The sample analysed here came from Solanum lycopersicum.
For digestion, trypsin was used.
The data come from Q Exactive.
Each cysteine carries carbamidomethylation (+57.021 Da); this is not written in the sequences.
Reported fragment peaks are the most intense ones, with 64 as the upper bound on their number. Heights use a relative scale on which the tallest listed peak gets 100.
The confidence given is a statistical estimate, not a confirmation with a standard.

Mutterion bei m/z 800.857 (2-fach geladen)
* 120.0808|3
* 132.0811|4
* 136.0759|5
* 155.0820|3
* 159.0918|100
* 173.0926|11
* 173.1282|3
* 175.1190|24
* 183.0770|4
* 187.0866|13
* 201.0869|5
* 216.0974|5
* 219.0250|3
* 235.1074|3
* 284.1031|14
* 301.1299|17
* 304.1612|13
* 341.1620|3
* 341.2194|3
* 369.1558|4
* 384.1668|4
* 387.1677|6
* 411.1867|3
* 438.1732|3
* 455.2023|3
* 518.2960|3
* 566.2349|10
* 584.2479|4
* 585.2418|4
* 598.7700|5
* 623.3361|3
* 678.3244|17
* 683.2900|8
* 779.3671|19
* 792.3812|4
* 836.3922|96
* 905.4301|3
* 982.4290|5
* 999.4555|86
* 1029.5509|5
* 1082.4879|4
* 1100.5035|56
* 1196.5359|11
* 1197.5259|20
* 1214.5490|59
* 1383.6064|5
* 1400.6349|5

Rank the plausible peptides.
{"EAWNTYGTCTIER": "very high"}

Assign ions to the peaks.
immonium Y at 136.0759; immonium W at 159.0918; a2 at 173.0926; y1 at 175.1190; b2-H2O at 183.0770; b2 at 201.0869; int(NT) at 216.0974; int(WN) at 301.1299; y2 at 304.1612; b3-H2O at 369.1558; b3 at 387.1677; y4 at 518.2960; b5-H2O at 584.2479; y10-H2O++ at 598.7700; y5 at 678.3244; y6 at 779.3671; y7 at 836.3922; y8-NH3 at 982.4290; y8 at 999.4555; y9-H2O at 1082.4879; y9 at 1100.5035; y10-H2O at 1196.5359; y10-NH3 at 1197.5259; y10 at 1214.5490; y11-NH3 at 1383.6064; y11 at 1400.6349

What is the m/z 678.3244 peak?
The ion at m/z 678.3244 is y5, corresponding to the last 5 residues (CTIER), charge 1+.

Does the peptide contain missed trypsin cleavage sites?
Count: 0.

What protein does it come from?
Uncharacterized protein (LOC101264227, A0A3Q7H3Z1), residues 23 to 35.

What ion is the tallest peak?
Ion: immonium W. m/z: 159.0918. Corresponds to the immonium ion of tryptophan.